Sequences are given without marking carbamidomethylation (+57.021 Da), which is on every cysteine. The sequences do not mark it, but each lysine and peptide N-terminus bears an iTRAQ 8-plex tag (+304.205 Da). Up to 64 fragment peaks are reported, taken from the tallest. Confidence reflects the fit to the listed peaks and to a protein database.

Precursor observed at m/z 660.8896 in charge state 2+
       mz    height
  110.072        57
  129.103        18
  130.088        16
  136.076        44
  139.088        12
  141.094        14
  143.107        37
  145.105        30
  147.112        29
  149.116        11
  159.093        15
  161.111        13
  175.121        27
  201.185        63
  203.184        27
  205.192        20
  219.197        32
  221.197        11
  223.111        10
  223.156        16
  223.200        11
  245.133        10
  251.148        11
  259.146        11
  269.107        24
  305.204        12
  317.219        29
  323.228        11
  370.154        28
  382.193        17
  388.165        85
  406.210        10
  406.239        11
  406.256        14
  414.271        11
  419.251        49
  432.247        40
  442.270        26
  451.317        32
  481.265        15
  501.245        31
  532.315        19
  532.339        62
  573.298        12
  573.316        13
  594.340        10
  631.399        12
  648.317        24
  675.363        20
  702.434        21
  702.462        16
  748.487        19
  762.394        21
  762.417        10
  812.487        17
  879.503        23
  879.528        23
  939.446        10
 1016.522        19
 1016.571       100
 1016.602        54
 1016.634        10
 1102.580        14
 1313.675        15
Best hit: HMIVLFTR, probability 90%
Modifications: only the fixed ones
Chemical formula: C54[13C]7H101N16[15N]O13S
Monoisotopic mass: 1319.7691 Da
Precursor mass error: -3.3 ppm
Matched intensity: 11%
Cleavages seen: 3 of 7
Species: Felis catus
Precursor neutral mass: 1319.765 Da
Fragment assignments: 175.12 is y1 +R, 879.50 is y7, 442.27 is b1 +H, 573.32 is b2 +M, 406.21 is y3-NH3, 414.27 is a1, 110.07 is imm(H)

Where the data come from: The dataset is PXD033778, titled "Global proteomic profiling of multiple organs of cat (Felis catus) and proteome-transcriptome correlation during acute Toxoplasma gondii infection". The sample analysed here came from Felis catus. The digest was prepared with trypsin. Mass spectrometer: TripleTOF 5600.